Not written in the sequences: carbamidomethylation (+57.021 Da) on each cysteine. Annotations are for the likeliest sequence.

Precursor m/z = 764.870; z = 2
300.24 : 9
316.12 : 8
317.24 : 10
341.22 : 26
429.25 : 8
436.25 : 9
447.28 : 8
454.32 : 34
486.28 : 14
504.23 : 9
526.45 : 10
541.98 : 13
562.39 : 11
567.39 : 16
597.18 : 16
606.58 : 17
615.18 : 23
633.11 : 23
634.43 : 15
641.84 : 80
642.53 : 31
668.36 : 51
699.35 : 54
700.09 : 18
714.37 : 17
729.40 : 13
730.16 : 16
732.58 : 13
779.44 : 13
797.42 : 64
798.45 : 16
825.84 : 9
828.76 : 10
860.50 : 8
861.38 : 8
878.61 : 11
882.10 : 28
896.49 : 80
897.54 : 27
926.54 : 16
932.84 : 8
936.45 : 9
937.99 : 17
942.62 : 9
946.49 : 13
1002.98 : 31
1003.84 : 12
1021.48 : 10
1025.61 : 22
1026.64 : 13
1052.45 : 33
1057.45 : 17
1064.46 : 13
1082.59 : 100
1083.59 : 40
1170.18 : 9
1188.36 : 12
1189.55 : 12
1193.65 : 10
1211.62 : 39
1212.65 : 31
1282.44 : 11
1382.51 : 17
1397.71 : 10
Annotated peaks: y(3) +GHK = 341.22, y(4) +L = 454.32, y(5) +I = 567.39, y(6) +T = 668.36, y(7) +E = 797.42, y(8) +V = 896.49, y(9) +E = 1025.61, y(10) +G = 1082.59, y(10)++ = 541.98, y(11) +E = 1211.62, y(11)++ = 606.58, y(12)++ +A = 641.84, y(13) +N[+0.9840] = 1397.71, y(13)++ = 699.35, b(4) = 447.28, b(5) +G = 504.23, b(6) +E = 633.11, b(8) +VE = 861.38, b(13) = 1382.51, y(4)-H2O = 436.25, y(7)-H2O = 779.44, y(11)-H2O = 1193.65, b(6)-H2O = 615.18, b(10)-H2O = 1057.45, y(7) M+1 = 798.45, y(8) M+1 = 897.54, y(9) M+1 = 1026.64, y(10) M+1 = 1083.59, y(11) M+1 = 1212.65
Proposed sequence: MN[+0.9840]AEGEVETILGHK
Assignment confidence: secure, 99%
Elemental formula: C64H105N17O24S
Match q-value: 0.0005
Taxon: Bacillus subtilis

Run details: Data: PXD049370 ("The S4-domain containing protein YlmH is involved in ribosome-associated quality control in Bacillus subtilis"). Source species: Bacillus subtilis subsp. subtilis str. 168. Sample conditions: strain: 168; material: cells; medium: LB; extract: anti-FLAG affinity pull-down, in-gel tryptic digest. Enzyme: trypsin. The peptides were measured on Q Exactive Plus. The fragment scans are low resolution (about ±0.5 m/z).